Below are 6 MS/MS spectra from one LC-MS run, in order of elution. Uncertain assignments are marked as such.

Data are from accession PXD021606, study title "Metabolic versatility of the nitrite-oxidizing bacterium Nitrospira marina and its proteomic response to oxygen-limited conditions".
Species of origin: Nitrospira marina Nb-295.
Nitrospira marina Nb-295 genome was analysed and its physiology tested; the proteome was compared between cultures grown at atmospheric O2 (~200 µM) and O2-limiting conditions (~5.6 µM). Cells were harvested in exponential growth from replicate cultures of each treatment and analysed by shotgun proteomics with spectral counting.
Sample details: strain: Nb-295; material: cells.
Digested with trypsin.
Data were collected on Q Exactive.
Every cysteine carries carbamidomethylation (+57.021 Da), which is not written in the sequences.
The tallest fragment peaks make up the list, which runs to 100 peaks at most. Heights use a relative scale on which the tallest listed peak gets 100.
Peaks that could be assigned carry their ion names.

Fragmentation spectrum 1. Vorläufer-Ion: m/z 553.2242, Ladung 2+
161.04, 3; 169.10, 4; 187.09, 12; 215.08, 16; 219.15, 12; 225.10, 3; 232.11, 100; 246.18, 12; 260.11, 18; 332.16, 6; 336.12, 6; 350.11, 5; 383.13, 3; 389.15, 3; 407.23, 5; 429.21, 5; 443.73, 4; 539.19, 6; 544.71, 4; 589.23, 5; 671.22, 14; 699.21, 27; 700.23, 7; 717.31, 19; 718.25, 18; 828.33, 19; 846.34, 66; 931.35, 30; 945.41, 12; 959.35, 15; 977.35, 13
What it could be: no reliable match
Observed mass: 1104.434 Da

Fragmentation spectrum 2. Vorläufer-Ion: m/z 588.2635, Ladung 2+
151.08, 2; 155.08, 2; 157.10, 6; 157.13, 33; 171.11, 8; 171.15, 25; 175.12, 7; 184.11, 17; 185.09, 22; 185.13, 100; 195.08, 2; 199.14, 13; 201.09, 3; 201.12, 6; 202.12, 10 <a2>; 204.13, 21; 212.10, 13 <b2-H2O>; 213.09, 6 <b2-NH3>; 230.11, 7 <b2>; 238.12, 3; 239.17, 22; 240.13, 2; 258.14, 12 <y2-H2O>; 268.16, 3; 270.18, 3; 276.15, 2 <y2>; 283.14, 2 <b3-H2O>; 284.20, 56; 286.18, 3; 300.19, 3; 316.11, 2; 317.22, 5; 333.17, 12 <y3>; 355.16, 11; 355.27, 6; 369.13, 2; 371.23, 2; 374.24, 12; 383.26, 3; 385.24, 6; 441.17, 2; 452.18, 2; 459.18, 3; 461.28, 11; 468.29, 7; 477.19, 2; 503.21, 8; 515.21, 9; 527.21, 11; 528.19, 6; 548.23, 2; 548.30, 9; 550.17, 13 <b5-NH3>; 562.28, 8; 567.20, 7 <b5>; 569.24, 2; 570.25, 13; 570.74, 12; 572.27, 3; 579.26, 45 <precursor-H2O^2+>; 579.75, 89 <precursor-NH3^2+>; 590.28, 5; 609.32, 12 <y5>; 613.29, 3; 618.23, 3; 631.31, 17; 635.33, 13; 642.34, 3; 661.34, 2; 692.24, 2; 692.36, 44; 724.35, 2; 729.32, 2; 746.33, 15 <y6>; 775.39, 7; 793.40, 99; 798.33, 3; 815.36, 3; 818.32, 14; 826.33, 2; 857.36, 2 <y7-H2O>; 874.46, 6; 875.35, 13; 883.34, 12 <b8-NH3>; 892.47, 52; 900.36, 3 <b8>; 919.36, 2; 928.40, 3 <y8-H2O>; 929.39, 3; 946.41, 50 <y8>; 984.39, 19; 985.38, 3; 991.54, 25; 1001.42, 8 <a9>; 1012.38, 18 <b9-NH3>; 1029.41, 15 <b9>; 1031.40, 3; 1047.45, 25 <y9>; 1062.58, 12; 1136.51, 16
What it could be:
1. QTAEDYLGEK with a sodium ion in place of a proton (+21.982 Da); the site is not settled: fairly high
Observed mass: 1174.512 Da

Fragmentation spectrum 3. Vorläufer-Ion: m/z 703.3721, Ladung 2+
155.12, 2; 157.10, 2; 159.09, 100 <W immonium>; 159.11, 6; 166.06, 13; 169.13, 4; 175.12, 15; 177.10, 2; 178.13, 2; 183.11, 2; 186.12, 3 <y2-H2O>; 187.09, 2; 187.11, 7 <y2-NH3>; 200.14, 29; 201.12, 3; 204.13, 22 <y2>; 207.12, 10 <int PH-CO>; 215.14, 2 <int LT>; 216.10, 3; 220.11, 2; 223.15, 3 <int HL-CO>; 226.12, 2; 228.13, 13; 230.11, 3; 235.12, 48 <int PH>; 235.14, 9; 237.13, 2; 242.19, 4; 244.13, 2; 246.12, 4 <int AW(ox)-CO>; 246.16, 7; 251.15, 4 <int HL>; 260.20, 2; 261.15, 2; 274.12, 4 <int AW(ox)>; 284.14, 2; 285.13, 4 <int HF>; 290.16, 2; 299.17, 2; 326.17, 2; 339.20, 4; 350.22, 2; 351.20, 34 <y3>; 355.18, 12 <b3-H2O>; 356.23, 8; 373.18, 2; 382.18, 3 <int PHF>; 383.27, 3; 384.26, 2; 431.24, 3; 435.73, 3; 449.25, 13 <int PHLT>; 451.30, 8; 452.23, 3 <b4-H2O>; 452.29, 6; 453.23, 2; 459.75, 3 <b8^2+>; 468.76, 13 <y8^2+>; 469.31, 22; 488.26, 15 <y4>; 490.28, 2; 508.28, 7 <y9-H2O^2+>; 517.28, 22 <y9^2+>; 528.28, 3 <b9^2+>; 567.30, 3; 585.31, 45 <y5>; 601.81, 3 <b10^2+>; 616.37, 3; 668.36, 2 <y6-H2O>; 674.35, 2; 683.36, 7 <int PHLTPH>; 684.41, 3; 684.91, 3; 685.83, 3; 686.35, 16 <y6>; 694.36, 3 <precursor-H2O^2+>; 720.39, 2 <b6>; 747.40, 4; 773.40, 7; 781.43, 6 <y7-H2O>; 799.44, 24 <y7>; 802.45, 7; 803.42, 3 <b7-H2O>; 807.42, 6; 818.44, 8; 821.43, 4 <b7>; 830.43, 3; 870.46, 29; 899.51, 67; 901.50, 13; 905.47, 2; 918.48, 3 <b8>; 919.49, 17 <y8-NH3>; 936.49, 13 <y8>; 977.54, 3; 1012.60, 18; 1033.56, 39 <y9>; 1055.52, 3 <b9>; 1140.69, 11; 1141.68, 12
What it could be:
1. VAW(ox)PHLTPHFGK: low
Observed mass: 1404.730 Da

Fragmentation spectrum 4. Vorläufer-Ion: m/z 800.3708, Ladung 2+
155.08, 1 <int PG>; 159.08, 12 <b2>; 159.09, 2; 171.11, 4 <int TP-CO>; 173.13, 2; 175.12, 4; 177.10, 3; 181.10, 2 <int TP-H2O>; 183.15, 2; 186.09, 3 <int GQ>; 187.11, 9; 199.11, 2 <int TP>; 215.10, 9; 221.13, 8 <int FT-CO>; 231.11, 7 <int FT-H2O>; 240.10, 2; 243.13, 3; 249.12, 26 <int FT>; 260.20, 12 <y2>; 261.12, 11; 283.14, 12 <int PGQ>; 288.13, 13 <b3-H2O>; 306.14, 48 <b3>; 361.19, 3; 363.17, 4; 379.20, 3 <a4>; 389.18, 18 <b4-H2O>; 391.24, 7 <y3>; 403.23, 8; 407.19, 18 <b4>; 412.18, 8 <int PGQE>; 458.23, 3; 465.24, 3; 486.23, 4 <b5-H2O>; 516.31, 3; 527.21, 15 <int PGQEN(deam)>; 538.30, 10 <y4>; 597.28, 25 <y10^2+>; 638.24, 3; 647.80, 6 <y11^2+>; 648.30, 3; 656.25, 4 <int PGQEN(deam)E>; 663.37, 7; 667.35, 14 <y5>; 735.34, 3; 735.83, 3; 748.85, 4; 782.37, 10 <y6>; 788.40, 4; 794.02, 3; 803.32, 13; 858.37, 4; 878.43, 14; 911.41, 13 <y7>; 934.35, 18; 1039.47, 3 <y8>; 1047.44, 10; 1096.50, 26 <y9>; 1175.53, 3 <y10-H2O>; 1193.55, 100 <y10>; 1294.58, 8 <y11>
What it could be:
1. TGFTPGQEN(deam)EFMIK: high
Elemental formula: C71H106N16O24S | Intensity explained: 74% | Backbone bonds with an ion: 11 of 13 | Observed mass: 1598.727 Da

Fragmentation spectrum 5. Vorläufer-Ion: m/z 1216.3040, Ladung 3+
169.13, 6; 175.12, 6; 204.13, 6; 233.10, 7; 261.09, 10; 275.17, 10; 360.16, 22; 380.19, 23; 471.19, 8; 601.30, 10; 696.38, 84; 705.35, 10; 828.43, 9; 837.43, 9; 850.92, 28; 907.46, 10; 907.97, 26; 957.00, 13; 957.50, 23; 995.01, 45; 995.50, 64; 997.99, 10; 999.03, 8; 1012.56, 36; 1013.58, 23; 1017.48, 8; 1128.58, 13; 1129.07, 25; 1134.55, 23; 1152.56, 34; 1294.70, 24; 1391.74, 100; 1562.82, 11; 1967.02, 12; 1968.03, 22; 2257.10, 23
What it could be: unassigned
Observed mass: 3645.890 Da

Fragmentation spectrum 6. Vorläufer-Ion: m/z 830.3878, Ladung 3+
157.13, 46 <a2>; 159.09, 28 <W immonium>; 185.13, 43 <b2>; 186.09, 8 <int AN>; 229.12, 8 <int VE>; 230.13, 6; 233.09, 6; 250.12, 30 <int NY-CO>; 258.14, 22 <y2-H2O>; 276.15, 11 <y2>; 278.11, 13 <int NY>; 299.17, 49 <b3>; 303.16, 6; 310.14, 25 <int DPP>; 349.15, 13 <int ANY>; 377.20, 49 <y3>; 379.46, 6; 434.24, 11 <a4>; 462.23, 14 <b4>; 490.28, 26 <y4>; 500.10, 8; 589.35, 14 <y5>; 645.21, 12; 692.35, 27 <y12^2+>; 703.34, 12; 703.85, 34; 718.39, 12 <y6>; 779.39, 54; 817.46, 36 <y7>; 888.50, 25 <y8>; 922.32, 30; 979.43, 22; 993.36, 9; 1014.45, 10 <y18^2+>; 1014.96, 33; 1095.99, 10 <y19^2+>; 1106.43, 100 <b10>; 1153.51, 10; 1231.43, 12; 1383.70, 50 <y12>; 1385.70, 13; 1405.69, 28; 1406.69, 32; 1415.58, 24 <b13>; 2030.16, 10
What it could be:
1. LANYAEYSGDPPDWAVEVLTEK + a sodium ion in place of a proton (+21.982 Da) (site open): fairly high
Observed mass: 2488.142 Da